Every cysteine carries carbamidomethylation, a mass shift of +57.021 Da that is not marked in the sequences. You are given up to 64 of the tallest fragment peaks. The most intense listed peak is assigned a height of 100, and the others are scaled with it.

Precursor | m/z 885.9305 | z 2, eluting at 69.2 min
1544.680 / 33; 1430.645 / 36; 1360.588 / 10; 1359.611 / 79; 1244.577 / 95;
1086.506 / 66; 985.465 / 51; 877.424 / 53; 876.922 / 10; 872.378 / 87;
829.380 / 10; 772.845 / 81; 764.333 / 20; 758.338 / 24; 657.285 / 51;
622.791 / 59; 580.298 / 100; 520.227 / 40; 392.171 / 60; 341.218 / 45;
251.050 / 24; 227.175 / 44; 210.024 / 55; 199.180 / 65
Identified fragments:
392.171 → y3
520.227 → y4
657.285 → y5
758.338 → y6
872.378 → y7
985.465 → y8
1086.506 → y9
1244.577 → y11
622.791 → y11 2+
1359.611 → y12
1430.645 → y13
1544.680 → y14
772.845 → y14 2+
829.380 → y15 2+
227.175 → b2
341.218 → b3
764.333 → y14-NH3 2+
199.180 → a2
876.922 → p-H2O 2+
877.424 → p-NH3 2+
Candidate sequences:
1. ILNADGTTLNTHQGCR, 0.99
Molecular formula: C71H119N25O26S
Calculated monoisotopic mass: 1769.8479 Da
Mass error: -0.8 ppm
Explained intensity: 84%
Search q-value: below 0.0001
Precursor neutral mass: 1769.846 Da
Stretches of unproven order: G6-T7, G14-R16

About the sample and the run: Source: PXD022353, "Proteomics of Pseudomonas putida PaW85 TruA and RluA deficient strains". The sample was taken from Pseudomonas putida KT2440. The enzyme used for digestion was trypsin. The measurements were made on LTQ Orbitrap XL.